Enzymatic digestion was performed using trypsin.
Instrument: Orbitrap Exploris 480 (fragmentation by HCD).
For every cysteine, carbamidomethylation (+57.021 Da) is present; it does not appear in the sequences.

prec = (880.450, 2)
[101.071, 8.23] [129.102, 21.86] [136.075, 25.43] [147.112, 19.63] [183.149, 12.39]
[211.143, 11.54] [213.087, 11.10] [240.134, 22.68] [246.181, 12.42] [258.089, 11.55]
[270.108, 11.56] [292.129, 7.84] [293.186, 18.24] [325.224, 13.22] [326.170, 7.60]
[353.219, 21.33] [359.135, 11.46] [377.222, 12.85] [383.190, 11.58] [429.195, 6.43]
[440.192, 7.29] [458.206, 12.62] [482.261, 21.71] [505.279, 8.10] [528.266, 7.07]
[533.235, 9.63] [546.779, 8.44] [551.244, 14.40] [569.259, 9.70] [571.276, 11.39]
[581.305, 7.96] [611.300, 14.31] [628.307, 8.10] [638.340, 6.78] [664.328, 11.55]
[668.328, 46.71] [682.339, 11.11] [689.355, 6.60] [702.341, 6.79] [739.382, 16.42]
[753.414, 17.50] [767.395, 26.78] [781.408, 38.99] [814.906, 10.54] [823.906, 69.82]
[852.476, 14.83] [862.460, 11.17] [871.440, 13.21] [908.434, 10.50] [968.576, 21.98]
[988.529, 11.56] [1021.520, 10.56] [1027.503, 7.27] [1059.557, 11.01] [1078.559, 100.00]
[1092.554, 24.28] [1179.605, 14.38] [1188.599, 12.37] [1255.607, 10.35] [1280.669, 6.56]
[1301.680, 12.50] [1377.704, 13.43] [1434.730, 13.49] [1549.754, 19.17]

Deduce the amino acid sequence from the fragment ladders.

The precursor, m/z 880.450 with charge state 2+, has neutral mass 1758.885 Da.

The y series is read from the C-terminus and starts from water plus a proton (19.018):
y1 147.112: +128.094 = K
y2 246.181: +99.069 = V
y3 377.222: +131.041 = M
y4 505.279: +128.057 = Q
y6 739.382: +234.103 = a gap (could be A + Y, or F + S, or H + P, in either order)
y(n) 1078.559: +339.177 = a gap (residues unknown)
y(n) 1179.605: +101.046 = T
y(n) 1377.704: +198.099 = a gap (could be P + T, in either order)
y(n) 1434.730: +57.026 = G
y(n) 1549.754: +115.024 = D
Spacing between the final y ion and MH+: 210.14 = a gap (could be L/I + P, in either order)

Reading from the N-terminal end, the b series starts at a proton (1.007):
b2 211.143: +210.136 = a gap (could be L/I + P, in either order)
b3 326.170: +115.027 = D
b4 383.190: +57.020 = G
b(n) 682.339: +299.149 = a gap (could be L/I + W, in either order)
b(n) 908.434: +226.095 = a gap (could be E + P, in either order)
b(n) 1021.520: +113.086 = L/I
b(n) 1092.554: +71.034 = A
b(n) 1255.607: +163.053 = Y

So far the sequence reads <gap 210.136>DG<gap 198.099>T<gap 226.095>LAYQMVK, with masses in place of the unread parts. Read L as L or I.

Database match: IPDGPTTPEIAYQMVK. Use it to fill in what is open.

IP weighs 210.137, for the gap of 210.136.
PT weighs 198.100, for the gap of 198.099.
PE weighs 226.095, for the gap of 226.095.
The whole peptide comes to 1758.886 Da, against 1758.885 measured.

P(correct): 0.99
Peak labels: 101.071 -> immonium Q | 129.102 -> y1-H2O | 136.075 -> immonium Y | 147.112 -> y1 | 183.149 -> a2 | 211.143 -> b2 | 213.087 -> int(PD) | 246.181 -> y2 | 270.108 -> int(PDG) | 292.129 -> int(YQ) | 326.170 -> b3 | 377.222 -> y3 | 383.190 -> b4 | 429.195 -> int(TTPE) | 505.279 -> y4 | 569.259 -> int(PDGPTT) | 664.328 -> b7-H2O | 682.339 -> b7 | 689.355 -> y12 2+ | 702.341 -> int(PEIAYQ) | 739.382 -> y6 | 814.906 -> y15-H2O 2+ | 823.906 -> y15 2+ | 871.440 -> p-H2O 2+ | 908.434 -> b9 | 1021.520 -> b10 | 1078.559 -> y9 | 1092.554 -> b11 | 1179.605 -> y10 | 1255.607 -> b12 | 1377.704 -> y12 | 1434.730 -> y13 | 1549.754 -> y14